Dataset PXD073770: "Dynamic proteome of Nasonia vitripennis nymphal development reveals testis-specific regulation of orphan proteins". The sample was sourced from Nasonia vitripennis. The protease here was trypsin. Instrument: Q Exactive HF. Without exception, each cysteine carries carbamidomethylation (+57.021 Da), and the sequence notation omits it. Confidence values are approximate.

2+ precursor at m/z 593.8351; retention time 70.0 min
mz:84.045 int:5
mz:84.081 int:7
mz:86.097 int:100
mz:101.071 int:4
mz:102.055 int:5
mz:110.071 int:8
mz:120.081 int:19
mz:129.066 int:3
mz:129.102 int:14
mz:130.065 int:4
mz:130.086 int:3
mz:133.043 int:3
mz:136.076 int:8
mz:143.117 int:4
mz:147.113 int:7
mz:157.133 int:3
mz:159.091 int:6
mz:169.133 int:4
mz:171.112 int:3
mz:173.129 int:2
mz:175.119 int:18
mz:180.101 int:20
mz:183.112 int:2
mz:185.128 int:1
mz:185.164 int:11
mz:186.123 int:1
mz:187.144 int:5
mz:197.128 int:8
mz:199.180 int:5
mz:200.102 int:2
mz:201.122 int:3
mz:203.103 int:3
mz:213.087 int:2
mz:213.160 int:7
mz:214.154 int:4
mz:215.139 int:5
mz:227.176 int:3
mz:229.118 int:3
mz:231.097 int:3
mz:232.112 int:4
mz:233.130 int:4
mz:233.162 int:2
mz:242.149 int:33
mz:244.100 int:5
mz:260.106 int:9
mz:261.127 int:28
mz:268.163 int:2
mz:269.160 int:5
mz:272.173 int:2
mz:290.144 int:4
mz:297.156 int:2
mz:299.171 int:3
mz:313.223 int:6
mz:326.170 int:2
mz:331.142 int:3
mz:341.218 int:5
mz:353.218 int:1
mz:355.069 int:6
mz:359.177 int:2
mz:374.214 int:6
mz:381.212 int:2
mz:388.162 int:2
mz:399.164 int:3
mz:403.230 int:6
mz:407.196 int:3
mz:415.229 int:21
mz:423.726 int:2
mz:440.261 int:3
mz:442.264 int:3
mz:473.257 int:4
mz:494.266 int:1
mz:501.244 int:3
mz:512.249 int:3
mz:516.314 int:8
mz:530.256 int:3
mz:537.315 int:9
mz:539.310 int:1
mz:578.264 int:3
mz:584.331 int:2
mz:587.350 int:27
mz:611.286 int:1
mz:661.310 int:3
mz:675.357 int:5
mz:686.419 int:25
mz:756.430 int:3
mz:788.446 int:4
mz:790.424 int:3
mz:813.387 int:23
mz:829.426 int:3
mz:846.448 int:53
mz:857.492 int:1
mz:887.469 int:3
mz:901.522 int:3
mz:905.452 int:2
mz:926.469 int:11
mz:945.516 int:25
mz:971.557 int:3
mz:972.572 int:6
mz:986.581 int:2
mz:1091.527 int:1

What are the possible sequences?
1. AGIVCVALLDR, secure

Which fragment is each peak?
[(86.097, "imm(L/I)"), (101.071, "a2"), (129.066, "b2"), (133.043, "imm(C(cam))"), (143.117, "int GI-CO"), (157.133, "int AL-CO"), (171.112, "int GI"), (175.119, "y1"), (185.128, "int AL"), (185.164, "int IV-CO"), (199.180, "int LL-CO"), (201.122, "int LD-CO"), (213.160, "int IV"), (214.154, "a3"), (227.176, "int LL"), (229.118, "int LD"), (232.112, "int VC-CO"), (242.149, "b3"), (260.106, "int VC"), (290.144, "y2"), (313.223, "a4"), (331.142, "int CVA"), (341.218, "b4"), (359.177, "int VCV"), (403.230, "y3"), (423.726, "y7 2+"), (473.257, "y8 2+"), (501.244, "b5"), (516.314, "y4"), (587.350, "y5"), (686.419, "y6"), (829.426, "y7-NH3"), (846.448, "y7"), (945.516, "y8")]
Further peaks fit a co-eluting peptide: IM(+15.99)LPWDPNGK (2+, m/z 593.80): y1 147.113, b2 261.127, y4 415.229, y5 530.256, y7 813.387, y8 926.469